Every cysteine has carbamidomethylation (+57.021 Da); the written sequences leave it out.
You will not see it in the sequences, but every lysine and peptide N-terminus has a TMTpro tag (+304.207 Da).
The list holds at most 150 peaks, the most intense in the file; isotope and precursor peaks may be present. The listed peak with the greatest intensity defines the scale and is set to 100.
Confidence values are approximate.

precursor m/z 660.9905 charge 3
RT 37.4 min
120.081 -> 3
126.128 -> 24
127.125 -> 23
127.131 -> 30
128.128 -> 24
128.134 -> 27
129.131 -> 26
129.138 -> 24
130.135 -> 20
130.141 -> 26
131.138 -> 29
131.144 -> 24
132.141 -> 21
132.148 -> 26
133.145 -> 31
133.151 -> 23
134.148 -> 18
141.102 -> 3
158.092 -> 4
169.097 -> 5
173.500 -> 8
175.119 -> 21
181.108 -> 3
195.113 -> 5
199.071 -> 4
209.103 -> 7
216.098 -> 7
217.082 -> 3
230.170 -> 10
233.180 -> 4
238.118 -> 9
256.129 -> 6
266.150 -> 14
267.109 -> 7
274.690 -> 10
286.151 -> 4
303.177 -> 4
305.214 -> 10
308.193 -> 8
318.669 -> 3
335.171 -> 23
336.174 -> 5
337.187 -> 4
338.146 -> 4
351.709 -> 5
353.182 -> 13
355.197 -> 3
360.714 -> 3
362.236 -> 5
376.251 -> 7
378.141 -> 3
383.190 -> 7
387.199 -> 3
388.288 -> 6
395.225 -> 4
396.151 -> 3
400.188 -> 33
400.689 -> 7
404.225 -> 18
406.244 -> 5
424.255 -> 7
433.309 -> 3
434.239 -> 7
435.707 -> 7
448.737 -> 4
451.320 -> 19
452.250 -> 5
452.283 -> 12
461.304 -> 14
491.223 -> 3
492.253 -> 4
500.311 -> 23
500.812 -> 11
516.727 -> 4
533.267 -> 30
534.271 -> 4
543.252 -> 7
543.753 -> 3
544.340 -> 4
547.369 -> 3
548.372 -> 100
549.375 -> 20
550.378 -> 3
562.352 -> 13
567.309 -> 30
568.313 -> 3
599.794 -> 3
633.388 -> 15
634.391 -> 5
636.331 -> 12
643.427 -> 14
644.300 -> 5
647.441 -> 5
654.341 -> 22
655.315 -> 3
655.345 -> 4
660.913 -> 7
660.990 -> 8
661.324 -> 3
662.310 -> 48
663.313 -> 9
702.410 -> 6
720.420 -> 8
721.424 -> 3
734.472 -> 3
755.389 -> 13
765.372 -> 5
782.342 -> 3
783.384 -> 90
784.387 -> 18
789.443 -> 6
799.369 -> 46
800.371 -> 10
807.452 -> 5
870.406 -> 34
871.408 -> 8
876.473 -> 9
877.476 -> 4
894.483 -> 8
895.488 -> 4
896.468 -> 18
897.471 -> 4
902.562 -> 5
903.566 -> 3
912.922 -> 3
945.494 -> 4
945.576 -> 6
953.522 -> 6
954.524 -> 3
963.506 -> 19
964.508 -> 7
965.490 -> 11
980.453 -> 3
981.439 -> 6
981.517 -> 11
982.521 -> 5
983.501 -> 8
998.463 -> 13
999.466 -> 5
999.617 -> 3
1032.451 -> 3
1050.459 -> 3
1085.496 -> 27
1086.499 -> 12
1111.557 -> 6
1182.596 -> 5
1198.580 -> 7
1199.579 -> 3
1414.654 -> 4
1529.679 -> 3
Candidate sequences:
* FDSELSQAHEETQR, 99%
Modified residues: only the fixed ones | Chemical formula: C77[13C]7H130N22[15N]2O31 | Precursor neutral mass: 1979.950 Da
Peaks accounted for: immonium F 120.081 | reporter ion 126.128 | reporter ion 127.125 | reporter ion 127.131 | reporter ion 128.128 | reporter ion 128.134 | reporter ion 129.131 | reporter ion 129.138 | reporter ion 130.135 | reporter ion 130.141 | reporter ion 131.138 | reporter ion 131.144 | reporter ion 132.141 | reporter ion 132.148 | reporter ion 133.145 | reporter ion 133.151 | reporter ion 134.148 | y1-17 158.092 | y1 175.119 | int(AH-28) 181.108 | int(SE-18) 199.071 | int(AH) 209.103 | int(SQ) 216.098 | int(SE) 217.082 | int(HE) 267.109 | y2-17 286.151 | y2 303.177 | cleaved tag 305.214 | int(AHE) 338.146 | int(HEE-18) 378.141 | y3-17 387.199 | int(HEE) 396.151 | y6^2+ 400.188 | y6^2+ isotope 400.689 | y3 404.225 | y7^2+ 435.707 | b1 452.283 | y8-17^2+ 491.223 | y4 533.267 | y4 isotope 534.271 | y9^2+ 543.252 | y9^2+ isotope 543.753 | b2 567.309 | b2 isotope 568.313 | y10^2+ 599.794 | b3-18 636.331 | y5-18 644.300 | b3 654.341 | precursor-17^3+ 655.315 | b3 isotope 655.345 | precursor^3+ 660.990 | precursor^3+ isotope 661.324 | a4 755.389 | b4-18 765.372 | y6-17 782.342 | b4 783.384 | b4 isotope 784.387 | y6 799.369 | y6 isotope 800.371 | y7 870.406 | y7 isotope 871.408 | b5 896.468 | b5 isotope 897.471 | b6-18 965.490 | y8-18 980.453 | y8-17 981.439 | b6 983.501 | y8 998.463 | y8 isotope 999.466 | y9 1085.496 | y9 isotope 1086.499 | b7 1111.557 | b8 1182.596 | y10 1198.580 | y10 isotope 1199.579 | y12 1414.654 | y13 1529.679

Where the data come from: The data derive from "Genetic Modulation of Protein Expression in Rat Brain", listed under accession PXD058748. Organism of origin: Rattus norvegicus. Conditions of this sample: material: whole brain. Protease used: trypsin. Spectra from Orbitrap Fusion, fragmentation method HCD.